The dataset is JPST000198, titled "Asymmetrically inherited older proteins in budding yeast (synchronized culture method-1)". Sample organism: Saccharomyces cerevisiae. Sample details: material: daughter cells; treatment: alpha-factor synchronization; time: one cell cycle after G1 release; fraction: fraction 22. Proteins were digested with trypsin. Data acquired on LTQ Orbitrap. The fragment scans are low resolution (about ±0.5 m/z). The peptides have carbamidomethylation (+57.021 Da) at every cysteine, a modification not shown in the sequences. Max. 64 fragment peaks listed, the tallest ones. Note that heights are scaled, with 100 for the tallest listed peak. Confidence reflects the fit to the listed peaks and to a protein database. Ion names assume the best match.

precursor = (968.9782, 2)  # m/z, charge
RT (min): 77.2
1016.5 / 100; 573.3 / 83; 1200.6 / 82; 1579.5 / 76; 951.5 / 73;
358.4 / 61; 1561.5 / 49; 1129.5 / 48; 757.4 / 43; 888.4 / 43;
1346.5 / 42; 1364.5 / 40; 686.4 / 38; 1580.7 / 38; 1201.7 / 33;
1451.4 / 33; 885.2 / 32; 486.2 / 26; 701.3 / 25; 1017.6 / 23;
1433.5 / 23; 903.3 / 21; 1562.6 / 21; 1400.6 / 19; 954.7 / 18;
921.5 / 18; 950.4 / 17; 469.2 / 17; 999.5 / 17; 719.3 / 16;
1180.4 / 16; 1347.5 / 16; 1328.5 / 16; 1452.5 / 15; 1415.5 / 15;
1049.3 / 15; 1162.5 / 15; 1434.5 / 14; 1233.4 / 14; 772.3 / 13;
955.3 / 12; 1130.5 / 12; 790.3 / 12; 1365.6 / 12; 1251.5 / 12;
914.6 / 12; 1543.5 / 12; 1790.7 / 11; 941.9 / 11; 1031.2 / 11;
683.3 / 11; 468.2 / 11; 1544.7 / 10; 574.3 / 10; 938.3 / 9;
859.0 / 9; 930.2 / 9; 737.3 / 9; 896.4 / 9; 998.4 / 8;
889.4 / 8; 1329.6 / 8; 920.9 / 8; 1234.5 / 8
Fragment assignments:
mz,ion
358.4,y_3
486.2,y_4
573.3,y_5
686.4,y_6
757.4,y_7
888.4,y_8
1016.5,y_9
1129.5,y_10
1200.6,y_11
1400.6,y_13
737.3,b_7
921.5,b_9
1049.3,b_10
1180.4,b_11
1251.5,b_12
1364.5,b_13
1451.4,b_14
1579.5,b_15
1790.7,b_17
468.2,y_4-H2O
469.2,y_4-NH3
998.4,y_9-H2O
999.5,y_9-NH3
719.3,b_7-H2O
790.3,b_8-H2O
903.3,b_9-H2O
1162.5,b_11-H2O
1233.4,b_12-H2O
1433.5,b_14-H2O
574.3,y_5 M+1
889.4,y_8 M+1
1017.6,y_9 M+1
1130.5,y_10 M+1
1201.7,y_11 M+1
1365.6,b_13 M+1
1434.5,b_14-H2O M+1
1452.5,b_14 M+1
1580.7,b_15 M+1
Proposed peptide: TTSSCSIAIQMALSQPNK
ID confidence: almost certain, 99%
Calculated monoisotopic mass: 1935.9394 Da | Precursor mass error: +1.3 ppm | Share of listed intensity explained: 70% | Bond coverage: 11 of 17 | Neutral mass: 1935.942 Da | Order not fixed by the main ion series: T1-C5, S6-I7, P16-N17